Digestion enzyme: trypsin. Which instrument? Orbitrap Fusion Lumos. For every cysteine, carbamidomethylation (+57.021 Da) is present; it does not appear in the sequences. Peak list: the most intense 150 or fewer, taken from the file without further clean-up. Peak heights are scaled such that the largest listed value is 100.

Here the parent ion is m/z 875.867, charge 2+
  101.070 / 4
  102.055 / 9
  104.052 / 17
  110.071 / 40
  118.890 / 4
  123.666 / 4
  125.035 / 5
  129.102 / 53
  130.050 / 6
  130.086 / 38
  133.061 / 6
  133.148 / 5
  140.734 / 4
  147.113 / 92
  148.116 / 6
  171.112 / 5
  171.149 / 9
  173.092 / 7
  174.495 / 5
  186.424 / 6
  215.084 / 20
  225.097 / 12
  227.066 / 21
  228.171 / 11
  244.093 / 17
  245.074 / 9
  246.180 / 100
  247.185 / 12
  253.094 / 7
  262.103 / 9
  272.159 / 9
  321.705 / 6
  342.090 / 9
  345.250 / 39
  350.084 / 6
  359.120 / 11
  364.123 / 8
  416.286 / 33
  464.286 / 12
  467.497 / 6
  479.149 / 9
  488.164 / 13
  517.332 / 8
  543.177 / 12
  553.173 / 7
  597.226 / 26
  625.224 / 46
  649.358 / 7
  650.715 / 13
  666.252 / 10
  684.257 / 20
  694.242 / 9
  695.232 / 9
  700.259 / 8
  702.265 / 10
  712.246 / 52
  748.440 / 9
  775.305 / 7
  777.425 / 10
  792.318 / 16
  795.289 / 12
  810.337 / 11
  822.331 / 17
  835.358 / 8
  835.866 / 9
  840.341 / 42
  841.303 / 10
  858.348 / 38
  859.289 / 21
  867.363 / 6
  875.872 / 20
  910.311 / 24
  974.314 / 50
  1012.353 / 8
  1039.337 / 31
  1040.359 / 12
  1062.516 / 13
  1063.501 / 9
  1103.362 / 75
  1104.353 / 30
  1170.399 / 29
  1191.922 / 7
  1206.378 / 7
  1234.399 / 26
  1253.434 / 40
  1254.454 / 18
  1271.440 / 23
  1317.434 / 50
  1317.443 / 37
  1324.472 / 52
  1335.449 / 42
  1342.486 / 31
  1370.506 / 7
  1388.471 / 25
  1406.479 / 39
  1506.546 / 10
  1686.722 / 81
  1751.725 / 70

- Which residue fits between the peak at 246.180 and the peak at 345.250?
  The gap is 99.070, which matches valine (V), residue mass 99.068.

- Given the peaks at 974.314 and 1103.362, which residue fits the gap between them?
  The difference is 129.048, which corresponds to glutamate (E), residue mass 129.043.

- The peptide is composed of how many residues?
  15 residues.

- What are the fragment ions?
  - y2, 246.180
- y1, 147.113
- b9, 1103.362
- y1-H2O, 129.102
- b6, 712.246
- b8, 974.314
- b11-H2O, 1317.434
- b5, 625.224
- b11, 1335.449
- imm. H, 110.071
- b12, 1406.479
- y3, 345.250
- y1-NH3, 130.086
- y4, 416.286
- b12-CH4SO, 1342.486
- b10-CH4SO, 1170.399
- a5, 597.226
- b10, 1234.399
- b12-H2O, 1388.471
- b11-CH4SO, 1271.440
- b7, 859.289
- b2-H2O, 227.066
- p++, 875.872
- a6, 684.257
- int DQ, 244.093
- imm. M, 104.052
- b4, 488.164
- y10-CH4SO, 1062.516
- y2 M+1, 247.185
- int HS, 225.097
- b7-CH4SO, 795.289
- b9-H2O++, 543.177
- y2-H2O, 228.171
- int DQD, 359.120
- y7, 777.425
- b2, 245.074
- b6-H2O, 694.242
- b6-NH3, 695.232
- int TAV, 272.159
- a1, 102.055
- b8-NH3++, 479.149
- y5, 517.332
- int TA, 173.092
- int DH, 253.094
- p-NH3++, 867.363
- y1 M+1, 148.116
- b1, 130.050
- int AV, 171.112
- imm. Q, 101.070

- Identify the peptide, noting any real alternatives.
  [Acetyl]-SDQDHSM[Oxidation]DEMTAVVK, secure